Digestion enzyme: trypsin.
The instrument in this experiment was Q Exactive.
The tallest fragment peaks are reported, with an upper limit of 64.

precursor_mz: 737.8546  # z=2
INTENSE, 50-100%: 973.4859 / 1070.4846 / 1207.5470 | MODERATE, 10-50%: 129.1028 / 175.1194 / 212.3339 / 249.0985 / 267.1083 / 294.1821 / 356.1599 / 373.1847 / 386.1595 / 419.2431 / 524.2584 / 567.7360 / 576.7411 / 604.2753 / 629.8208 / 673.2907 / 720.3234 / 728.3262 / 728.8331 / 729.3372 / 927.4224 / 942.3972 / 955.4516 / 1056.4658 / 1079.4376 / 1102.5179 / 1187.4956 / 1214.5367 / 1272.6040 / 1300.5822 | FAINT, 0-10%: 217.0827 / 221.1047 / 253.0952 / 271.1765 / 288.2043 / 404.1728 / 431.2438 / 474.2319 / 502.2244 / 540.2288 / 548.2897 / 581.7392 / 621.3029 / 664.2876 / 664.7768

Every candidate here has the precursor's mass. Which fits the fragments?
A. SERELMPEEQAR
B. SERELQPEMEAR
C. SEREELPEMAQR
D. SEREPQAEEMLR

It's D: SEREPQAEEMLR. Count of matched b and y ions: 8 for A, 8 for B, 8 for C and 14 for D.

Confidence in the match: very strong
Annotation:
y1	175.1194
b2	217.0827
y2-17	271.1765
y2	288.2043
b3-17	356.1599
b3	373.1847
y3	419.2431
a4	474.2319
b4	502.2244
y4	548.2897
y10-17^2	621.3029
y10^2	629.8208
precursor-18^2	728.8331
precursor-17^2	729.3372
b8	927.4224
y8-18	955.4516
y8	973.4859
b9	1056.4658
y9	1102.5179
b10	1187.4956
b11	1300.5822